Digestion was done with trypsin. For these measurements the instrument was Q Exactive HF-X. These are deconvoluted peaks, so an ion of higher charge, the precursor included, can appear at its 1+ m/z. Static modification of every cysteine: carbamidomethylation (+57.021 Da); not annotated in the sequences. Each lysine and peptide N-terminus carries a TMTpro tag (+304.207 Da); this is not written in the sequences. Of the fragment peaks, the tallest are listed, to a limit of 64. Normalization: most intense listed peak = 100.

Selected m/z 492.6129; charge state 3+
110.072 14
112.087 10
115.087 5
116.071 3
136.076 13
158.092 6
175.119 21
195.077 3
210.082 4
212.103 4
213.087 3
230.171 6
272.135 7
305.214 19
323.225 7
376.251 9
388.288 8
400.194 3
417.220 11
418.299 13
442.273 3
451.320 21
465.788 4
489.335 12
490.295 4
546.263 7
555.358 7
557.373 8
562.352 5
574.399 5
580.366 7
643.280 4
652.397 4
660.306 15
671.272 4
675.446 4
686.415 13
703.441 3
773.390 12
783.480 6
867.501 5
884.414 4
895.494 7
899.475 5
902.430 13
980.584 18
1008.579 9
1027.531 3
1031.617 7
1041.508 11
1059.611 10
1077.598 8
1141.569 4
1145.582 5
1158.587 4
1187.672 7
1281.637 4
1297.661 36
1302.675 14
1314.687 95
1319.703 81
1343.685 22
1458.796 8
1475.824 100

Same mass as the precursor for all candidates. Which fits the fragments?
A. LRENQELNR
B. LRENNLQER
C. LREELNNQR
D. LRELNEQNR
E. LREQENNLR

D, i.e. LRELNEQNR. Matched b and y ions per candidate: 7 for A, 6 for B, 8 for C, 12 for D and 6 for E.

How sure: near certain
Marked peaks: precursor at 1475.82, y1 at 175.12, whole tag at 305.21, y5 at 660.31, b3-NH3 at 686.42, y7 at 902.43, b1 at 418.30, y6 at 773.39, y8-NH3 at 1041.51, y3 at 417.22, R-NH3 immonium at 112.09, b6 at 1059.61, b2-NH3 at 557.37, y4 at 546.26, b7 at 1187.67, a6 at 1031.62, y2-NH3 at 272.14, y1-NH3 at 158.09, b2 at 574.40, y5-NH3 at 643.28, b5^2 at 465.79, a3 at 675.45, y7-H2O at 884.41, b3 at 703.44, y3-NH3 at 400.19